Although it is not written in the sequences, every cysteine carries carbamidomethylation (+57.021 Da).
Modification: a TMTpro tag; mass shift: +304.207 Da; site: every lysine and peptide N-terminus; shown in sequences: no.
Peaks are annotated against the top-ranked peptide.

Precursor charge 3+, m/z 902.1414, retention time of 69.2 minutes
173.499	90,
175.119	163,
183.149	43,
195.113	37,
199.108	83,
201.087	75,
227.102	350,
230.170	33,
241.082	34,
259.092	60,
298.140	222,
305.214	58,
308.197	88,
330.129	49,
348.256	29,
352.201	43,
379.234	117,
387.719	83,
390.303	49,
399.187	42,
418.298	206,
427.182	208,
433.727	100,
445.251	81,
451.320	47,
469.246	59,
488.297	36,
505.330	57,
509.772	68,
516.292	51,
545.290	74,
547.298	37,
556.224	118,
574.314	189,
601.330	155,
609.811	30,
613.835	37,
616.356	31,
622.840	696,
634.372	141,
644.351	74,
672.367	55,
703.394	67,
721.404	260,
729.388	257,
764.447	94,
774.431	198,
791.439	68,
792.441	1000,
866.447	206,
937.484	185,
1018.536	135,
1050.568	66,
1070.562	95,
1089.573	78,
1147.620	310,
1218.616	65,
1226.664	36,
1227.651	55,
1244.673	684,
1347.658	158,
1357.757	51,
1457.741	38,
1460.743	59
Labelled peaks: 175.119 [y1], 601.330 [y5], 672.367 [y6], 729.388 [y7], 866.447 [y8], 433.727 [y8²⁺], 937.484 [y9], 469.246 [y9²⁺], 1050.568 [y10], 1147.620 [y11], 574.314 [y11²⁺], 1244.673 [y12], 622.840 [y12²⁺], 1357.757 [y13], 418.298 [b1], 505.330 [b2], 634.372 [b3], 721.404 [b4], 792.441 [b5], 1018.536 [b7], 1089.573 [b8], 1218.616 [b9], 1347.658 [b10], 1460.743 [b11], 1226.664 [y12-H2O], 1227.651 [y12-NH3], 613.835 [y12-H2O²⁺], 616.356 [b3-H2O], 703.394 [b4-H2O], 774.431 [b5-H2O], 390.303 [a1], 764.447 [a5], 195.113 [internal PP], 199.108 [internal PE-CO], 201.087 [internal EA], 227.102 [internal PE], 241.082 [internal EE-H2O], 259.092 [internal EE], 298.140 [internal APE], 308.197 [internal LPP], 330.129 [internal EAE], 379.234 [internal PPIA], 427.182 [internal PEAE], 516.292 [internal PPIAH], 547.298 [internal PIAHGA], 556.224 [internal PEAEE], 305.214 [tag ion]
Best match: ISESAPEAEELPPIAHGAPITDR
Estimated probability: 99%
Close rivals: n/a
Modified residues: only the fixed ones
Molecular formula: C112[13C]7H191N29[15N]2O40
Precursor mass error: -0.6 ppm
Matched intensity: 88%
Species: Rattus norvegicus
Neutral mass: 2703.402 Da
Stretches of unproven order: P6-E7, P19-D22

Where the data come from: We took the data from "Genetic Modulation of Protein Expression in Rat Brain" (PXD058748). The sample was obtained from Rattus norvegicus. Experimental condition: material: whole brain. Proteins were cut into peptides with trypsin. Spectra were recorded on Orbitrap Fusion using HCD fragmentation.